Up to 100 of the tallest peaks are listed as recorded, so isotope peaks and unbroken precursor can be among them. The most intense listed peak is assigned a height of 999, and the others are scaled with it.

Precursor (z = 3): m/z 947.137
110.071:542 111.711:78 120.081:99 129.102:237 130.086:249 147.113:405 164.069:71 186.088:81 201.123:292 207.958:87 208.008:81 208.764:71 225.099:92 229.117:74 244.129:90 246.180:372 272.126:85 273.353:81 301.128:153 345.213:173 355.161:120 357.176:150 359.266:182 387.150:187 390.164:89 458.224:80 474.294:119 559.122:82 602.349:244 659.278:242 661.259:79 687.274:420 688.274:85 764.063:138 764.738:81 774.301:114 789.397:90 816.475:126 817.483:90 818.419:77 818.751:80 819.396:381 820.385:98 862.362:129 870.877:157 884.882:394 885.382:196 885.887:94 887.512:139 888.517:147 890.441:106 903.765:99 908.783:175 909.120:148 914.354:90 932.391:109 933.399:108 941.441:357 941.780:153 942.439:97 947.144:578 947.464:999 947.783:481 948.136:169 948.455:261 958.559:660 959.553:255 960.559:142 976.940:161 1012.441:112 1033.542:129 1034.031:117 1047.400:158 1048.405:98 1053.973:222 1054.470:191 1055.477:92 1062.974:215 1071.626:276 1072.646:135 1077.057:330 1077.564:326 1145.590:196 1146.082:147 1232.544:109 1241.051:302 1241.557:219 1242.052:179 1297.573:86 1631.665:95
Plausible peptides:
#1 DGVDYHSSADLTGQANHIAATIGADIVK | near certain, 99%
Mods: none
Share of listed intensity explained: 64%
Cleavages seen: 19 of 27
Order taken from the database: G2-V3, S8-A9, L11-N16, G23-A24
Peak identities:
| m/z | ion |
|---|---|
| 110.071 | imm. H |
| 129.102 | y1-H2O+ |
| 130.086 | y1-NH3+ |
| 147.113 | y1+ |
| 186.088 | int(GQ) |
| 201.123 | int(DL-CO) |
| 225.099 | int(HS) |
| 229.117 | int(DL) |
| 244.129 | a3+ |
| 246.180 | y2+ |
| 272.126 | b3+ |
| 301.128 | int(YH) |
| 357.176 | int(IGAD) |
| 359.266 | y3+ |
| 387.150 | b4+ |
| 474.294 | y4+ |
| 602.349 | y6+ |
| 659.278 | a6+ |
| 687.274 | b6+ |
| 688.274 | b6+ isotope |
| 774.301 | b7+ |
| 816.475 | y8+ |
| 817.483 | y8+ isotope |
| 884.882 | b17++ |
| 885.382 | b17++ isotope |
| 885.887 | b17++ 2nd isotope |
| 887.512 | y9+ |
| 888.517 | y9+ isotope |
| 908.783 | y27+++ |
| 909.120 | y27+++ isotope |
| 914.354 | b9-H2O+ |
| 932.391 | b9+ |
| 933.399 | b9+ isotope |
| 941.441 | p-NH3+++ |
| 941.780 | p-NH3+++ isotope |
| 958.559 | y10+ |
| 976.940 | b19++ |
| 1012.441 | b20++ |
| 1033.542 | y21++ |
| 1047.400 | b10+ |
| 1048.405 | b10+ isotope |
| 1053.973 | b21-H2O++ |
| 1054.470 | b21-H2O++ isotope |
| 1062.974 | b21++ |
| 1071.626 | y11+ |
| 1077.057 | y22++ |
| 1077.564 | y22++ isotope |
| 1145.590 | y23++ |
| 1146.082 | y23++ isotope |
| 1232.544 | b25-NH3++ |
| 1241.051 | b25++ |
| 1241.557 | b25++ isotope |
| 1242.052 | b25++ 2nd isotope |
| 1631.665 | b16+ |

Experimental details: Peptides were produced with trypsin as the protease. MS/MS on Q Exactive, fragmentation by HCD.